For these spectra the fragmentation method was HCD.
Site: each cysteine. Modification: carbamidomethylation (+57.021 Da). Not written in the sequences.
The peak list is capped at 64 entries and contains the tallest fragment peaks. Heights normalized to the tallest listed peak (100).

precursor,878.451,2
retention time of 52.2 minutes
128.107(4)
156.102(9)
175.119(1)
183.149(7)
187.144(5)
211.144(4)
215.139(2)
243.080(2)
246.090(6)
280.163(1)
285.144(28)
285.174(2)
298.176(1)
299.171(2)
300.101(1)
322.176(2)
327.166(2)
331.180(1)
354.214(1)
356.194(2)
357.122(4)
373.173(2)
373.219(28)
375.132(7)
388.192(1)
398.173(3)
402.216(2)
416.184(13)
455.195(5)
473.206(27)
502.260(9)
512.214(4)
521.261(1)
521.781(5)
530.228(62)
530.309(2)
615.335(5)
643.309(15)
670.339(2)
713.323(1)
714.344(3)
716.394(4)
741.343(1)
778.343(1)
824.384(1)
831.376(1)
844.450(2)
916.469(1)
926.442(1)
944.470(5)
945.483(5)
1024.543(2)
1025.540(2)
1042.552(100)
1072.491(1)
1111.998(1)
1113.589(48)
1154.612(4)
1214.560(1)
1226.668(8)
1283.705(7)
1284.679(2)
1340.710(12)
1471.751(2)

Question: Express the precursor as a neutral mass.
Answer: 1754.887 Da; that is (m/z − 1.00728) times 2.

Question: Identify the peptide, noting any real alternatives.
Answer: (+42.01)-LEMGGLAPTQTLEPTR
Probability correct: 0.99

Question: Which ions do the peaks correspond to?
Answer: 128.107: a1, 156.102: b1, 175.119: y1, 187.144: int(TL-CO), 215.139: int(TL), 246.090: int(MGG), 285.144: b2, 299.171: int(GGLA), 327.166: int(PTQ), 356.194: y3-NH3, 373.219: y3, 375.132: int(EMGG), 388.192: a3, 398.173: b3-H2O, 416.184: b3, 455.195: b4-H2O, 473.206: b4, 502.260: y4, 512.214: b5-H2O, 521.781: y9++, 530.228: b5, 643.309: b6, 670.339: int(PTQTLE), 714.344: b7, 716.394: y6, 844.450: y7, 1024.543: y9-H2O, 1025.540: y9-H2O isotope, 1042.552: y9, 1113.589: y10, 1226.668: y11, 1283.705: y12, 1340.710: y13, 1471.751: y14

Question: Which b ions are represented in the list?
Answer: b1, b2, b3, b4, b5, b6 and b7.

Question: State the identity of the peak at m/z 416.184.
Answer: The identity of the m/z 416.184 peak is b3: the first 3 residues (LEM), charge 1+.

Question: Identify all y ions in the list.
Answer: y1, y3, y4, y6, y7, y9, y10, y11, y12, y13 and y14.